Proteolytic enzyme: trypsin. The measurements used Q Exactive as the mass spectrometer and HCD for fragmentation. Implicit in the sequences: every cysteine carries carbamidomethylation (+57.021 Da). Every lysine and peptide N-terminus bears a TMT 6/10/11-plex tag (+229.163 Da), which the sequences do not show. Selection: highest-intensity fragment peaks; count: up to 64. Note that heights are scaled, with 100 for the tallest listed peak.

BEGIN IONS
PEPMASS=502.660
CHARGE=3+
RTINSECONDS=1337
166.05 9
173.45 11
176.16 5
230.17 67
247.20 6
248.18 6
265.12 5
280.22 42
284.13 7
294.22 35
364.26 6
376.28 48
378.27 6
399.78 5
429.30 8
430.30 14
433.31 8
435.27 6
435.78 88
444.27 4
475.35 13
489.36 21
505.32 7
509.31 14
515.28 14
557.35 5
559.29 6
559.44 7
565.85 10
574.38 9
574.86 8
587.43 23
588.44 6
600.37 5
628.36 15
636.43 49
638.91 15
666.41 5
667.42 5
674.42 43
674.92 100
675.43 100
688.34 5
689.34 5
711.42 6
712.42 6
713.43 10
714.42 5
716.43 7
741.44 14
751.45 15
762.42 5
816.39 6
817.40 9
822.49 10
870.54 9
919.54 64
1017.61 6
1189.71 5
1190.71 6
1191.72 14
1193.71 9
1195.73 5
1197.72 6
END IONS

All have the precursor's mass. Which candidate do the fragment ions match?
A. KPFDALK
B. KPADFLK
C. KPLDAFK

The peptide is KPADFLK (B).

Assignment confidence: 99%
Peaks accounted for: 376.28 = y1, 489.36 = y2, 636.43 = y3, 751.45 = y4, 822.49 = y5, 919.54 = y6, 587.43 = b1, 294.22 = b1²⁺, 378.27 = b3²⁺, 870.54 = b4, 435.78 = b4²⁺, 1017.61 = b5, 509.31 = b5²⁺, 565.85 = b6²⁺, 559.44 = a1, 284.13 = PAD internal, 230.17 = intact tag